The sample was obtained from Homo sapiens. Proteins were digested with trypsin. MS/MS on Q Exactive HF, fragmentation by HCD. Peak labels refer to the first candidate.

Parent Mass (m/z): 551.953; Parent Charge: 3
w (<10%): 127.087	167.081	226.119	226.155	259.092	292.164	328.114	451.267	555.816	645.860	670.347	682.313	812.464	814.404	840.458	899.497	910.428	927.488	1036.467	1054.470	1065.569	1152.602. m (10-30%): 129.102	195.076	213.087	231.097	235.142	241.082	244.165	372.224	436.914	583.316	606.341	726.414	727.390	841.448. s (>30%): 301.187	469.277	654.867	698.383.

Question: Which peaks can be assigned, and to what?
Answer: y2 +PK (244.165); y3 +G (301.187); y4 +A (372.224); y5 +P (469.277); y5++ (235.142); y8 +GSI (726.414); y9 +N[+0.9840] (841.448); y11++ +RI (555.816); y12++ +T (606.341); y13++ +P (654.867); y13+++ (436.914); y14++ +S (698.383); b2 +EE (259.092); y1-H2O (129.102); y2-H2O (226.155); y13-H2O++ (645.860); b2-H2O (241.082); b3-H2O (328.114); b6-H2O (682.313); b8-H2O (910.428); b10-H2O (1054.470); a2 (231.097); internal PAG (226.119); internal PTRIN[+0.9840] (583.316)

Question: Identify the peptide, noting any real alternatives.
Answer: EESPTRIN[+0.9840]GSIPAGPK
Probability correct: 95%
Could also be: n/a